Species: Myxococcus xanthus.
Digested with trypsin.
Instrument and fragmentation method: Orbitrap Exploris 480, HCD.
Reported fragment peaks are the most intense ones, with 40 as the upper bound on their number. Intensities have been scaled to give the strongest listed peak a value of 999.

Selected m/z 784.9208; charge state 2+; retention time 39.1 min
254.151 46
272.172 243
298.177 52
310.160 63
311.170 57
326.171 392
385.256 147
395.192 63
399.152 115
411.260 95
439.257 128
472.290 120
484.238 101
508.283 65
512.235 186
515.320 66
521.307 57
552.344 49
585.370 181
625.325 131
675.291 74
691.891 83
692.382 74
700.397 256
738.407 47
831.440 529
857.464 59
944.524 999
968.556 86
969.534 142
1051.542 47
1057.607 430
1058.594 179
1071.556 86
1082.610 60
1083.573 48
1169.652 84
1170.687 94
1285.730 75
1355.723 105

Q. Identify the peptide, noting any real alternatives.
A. DAPDLILMDLSLPR (prob. 0.99)

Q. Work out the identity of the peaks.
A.
- y8, 944.524
- y7, 831.440
- y9, 1057.607
- PDL internal, 326.171
- y6, 700.397
- y2, 272.172
- b5, 512.235
- y5, 585.370
- y3, 385.256
- b6, 625.325
- PDLI internal, 439.257
- y4, 472.290
- b4, 399.152
- a5, 484.238
- LSLP internal, 411.260
- y10, 1170.687
- y12 2+, 691.891
- y11, 1285.730
- SLP internal, 298.177
- b7, 738.407

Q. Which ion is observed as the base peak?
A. m/z 944.524 is identified as y8, representing the last 8 residues (LMDLSLPR), charge 1+.

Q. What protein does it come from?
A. histidine kinase (BHS09_03715, A0AAE6FVM5), residues 901 to 914; number of other genes with the same peptide: 2.

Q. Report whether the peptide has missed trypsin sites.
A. There are none.

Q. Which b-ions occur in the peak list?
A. b4, b5, b6 and b7.